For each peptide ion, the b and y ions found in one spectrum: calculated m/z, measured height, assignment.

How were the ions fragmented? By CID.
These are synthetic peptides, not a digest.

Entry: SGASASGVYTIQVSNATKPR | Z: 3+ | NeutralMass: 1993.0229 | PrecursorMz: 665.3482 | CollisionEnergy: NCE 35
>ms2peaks
216.098[15] (b3)
251.161[1] (y4²⁺)
272.172[9] (y2)
303.130[22] (b4)
343.701[2] (y6²⁺)
374.167[49] (b5)
387.217[5] (y7²⁺)
400.267[3] (y3)
436.751[4] (y8²⁺)
461.199[44] (b6)
500.780[35] (y9²⁺)
501.314[35] (y4)
518.221[16] (b7)
557.322[12] (y10²⁺)
572.352[9] (y5)
607.846[13] (y11²⁺)
617.289[111] (b8)
686.394[4] (y6)
689.378[171] (y12²⁺)
738.912[72] (y13²⁺)
767.423[769] (y14²⁺)
773.426[9] (y7)
780.352[5] (b9)
810.939[1000] (y15²⁺)
846.457[447] (y16²⁺)
861.936[5] (b18²⁺)
872.495[8] (y8)
881.400[73] (b10)
889.973[577] (y17²⁺)
910.463[1] (b19²⁺)
925.492[84] (y18²⁺)
954.003[10] (y19²⁺)
994.484[1] (b11)
1000.553[4] (y9)
1113.637[1] (y10)
1122.543[1] (b12)
1214.685[1] (y11)
1221.611[1] (b13)

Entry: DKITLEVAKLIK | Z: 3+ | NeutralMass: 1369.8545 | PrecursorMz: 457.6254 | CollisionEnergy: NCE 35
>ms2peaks
147.113[47] (y1)
179.110[1] (b3²⁺)
187.144[34] (y3²⁺)
244.129[80] (b2)
251.192[6] (y4²⁺)
260.197[31] (y2)
286.176[3] (b5²⁺)
286.710[32] (y5²⁺)
336.244[203] (y6²⁺)
350.697[11] (b6²⁺)
357.213[75] (b3)
373.281[49] (y3)
400.232[12] (b7²⁺)
400.766[52] (y7²⁺)
435.750[18] (b8²⁺)
457.308[2] (y8²⁺)
458.261[1] (b4)
501.376[80] (y4)
507.832[478] (y9²⁺)
556.340[60] (b10²⁺)
564.374[1000] (y10²⁺)
571.345[69] (b5)
572.413[208] (y5)
612.882[41] (b11²⁺)
628.421[18] (y11²⁺)
671.481[125] (y6)
700.388[97] (b6)
799.456[29] (b7)
800.524[84] (y7)
870.493[21] (b8)
913.608[25] (y8)
998.588[7] (b9)
1014.656[3] (y9)
1111.672[4] (b10)

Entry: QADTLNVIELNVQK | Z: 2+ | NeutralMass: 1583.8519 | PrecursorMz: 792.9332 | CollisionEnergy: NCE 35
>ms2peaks
275.171[33] (y2)
315.130[28] (b3)
374.240[69] (y3)
416.178[13] (b4)
422.250[2] (y7²⁺)
488.283[370] (y4)
529.262[66] (b5)
585.348[13] (y10²⁺)
601.367[278] (y5)
635.872[12] (y11²⁺)
643.305[58] (b6)
693.385[12] (y12²⁺)
730.409[633] (y6)
742.373[136] (b7)
843.493[1000] (y7)
855.457[126] (b8)
942.562[269] (y8)
984.500[88] (b9)
1056.605[578] (y9)
1097.584[142] (b10)
1169.689[114] (y10)
1211.627[48] (b11)
1270.737[70] (y11)
1310.695[52] (b12)
1385.763[105] (y12)
1438.754[62] (b13)
1456.801[10] (y13)

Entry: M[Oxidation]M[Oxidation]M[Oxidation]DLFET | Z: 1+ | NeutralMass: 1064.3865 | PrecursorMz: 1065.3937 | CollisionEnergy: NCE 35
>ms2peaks
295.078[2] (b2)
396.177[4] (y3)
442.113[37] (b3)
509.261[2] (y4)
557.140[163] (b4)
624.288[31] (y5)
670.224[575] (b5)
771.323[97] (y6)
817.293[698] (b6)
918.358[75] (y7)
946.336[1000] (b7)

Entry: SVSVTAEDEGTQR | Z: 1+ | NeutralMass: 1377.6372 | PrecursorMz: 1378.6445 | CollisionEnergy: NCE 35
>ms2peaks
404.225[8] (y3)
461.247[300] (y4)
474.256[6] (b5)
545.293[6] (b6)
590.289[1000] (y5)
674.336[6] (b7)
705.316[287] (y6)
789.362[14] (b8)
834.359[24] (y7)
905.396[71] (y8)
918.405[11] (b9)
975.427[9] (b10)
1006.444[60] (y9)
1076.474[9] (b11)
1105.512[65] (y10)
1192.544[84] (y11)
1204.533[16] (b12)
1291.612[21] (y12)

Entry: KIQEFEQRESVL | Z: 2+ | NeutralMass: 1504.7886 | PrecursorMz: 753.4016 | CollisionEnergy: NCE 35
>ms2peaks
231.170[7] (y2)
242.186[25] (b2)
318.202[2] (y3)
370.245[25] (b3)
388.203[14] (b6²⁺)
447.245[2] (y4)
499.287[46] (b4)
504.261[1] (y8²⁺)
530.283[38] (b8²⁺)
594.804[149] (b9²⁺)
603.346[130] (y5)
632.812[46] (y10²⁺)
638.320[312] (b10²⁺)
646.356[43] (b5)
687.854[1000] (b11²⁺)
689.354[50] (y11²⁺)
731.405[284] (y6)
775.398[118] (b6)
860.447[174] (y7)
903.457[42] (b7)
1007.516[282] (y8)
1059.558[32] (b8)
1136.558[230] (y9)
1188.601[22] (b9)
1264.617[272] (y10)
1275.633[16] (b10)
1374.701[5] (b11)
1377.701[145] (y11)

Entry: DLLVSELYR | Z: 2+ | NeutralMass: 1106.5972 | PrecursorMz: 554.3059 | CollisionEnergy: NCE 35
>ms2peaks
175.119[32] (y1)
229.118[171] (b2)
290.658[1] (y4²⁺)
334.174[2] (y5²⁺)
338.182[209] (y2)
342.202[520] (b3)
440.250[53] (y7²⁺)
441.271[424] (b4)
451.266[107] (y3)
496.792[65] (y8²⁺)
528.303[90] (b5)
580.309[140] (y4)
657.345[61] (b6)
667.341[1000] (y5)
766.409[521] (y6)
770.429[173] (b7)
879.493[150] (y7)
933.493[74] (b8)
992.578[1] (y8)

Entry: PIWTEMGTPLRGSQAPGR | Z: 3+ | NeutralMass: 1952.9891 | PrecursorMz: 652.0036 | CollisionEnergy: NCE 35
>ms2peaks
211.144[27] (b2)
232.140[1] (y2)
308.164[2] (y6²⁺)
329.193[5] (y3)
397.223[26] (b3)
400.230[8] (y4)
414.725[7] (y8²⁺)
471.267[5] (y9²⁺)
498.271[23] (b4)
519.794[80] (y10²⁺)
528.289[8] (y5)
570.318[36] (y11²⁺)
598.828[164] (y12²⁺)
615.321[6] (y6)
627.314[49] (b5)
664.349[180] (y13²⁺)
672.342[15] (y7)
713.861[14] (b13²⁺)
728.870[137] (y14²⁺)
758.354[35] (b6)
777.890[3] (b14²⁺)
779.394[227] (y15²⁺)
813.409[8] (b15²⁺)
815.376[12] (b7)
828.443[9] (y8)
861.935[27] (b16²⁺)
872.433[1000] (y16²⁺)
890.446[5] (b17²⁺)
916.423[11] (b8)
941.528[2] (y9)
1013.476[1] (b9)
1126.560[1] (b10)
1139.628[2] (y11)
1196.649[1] (y12)
1282.661[2] (b11)
1456.733[1] (y14)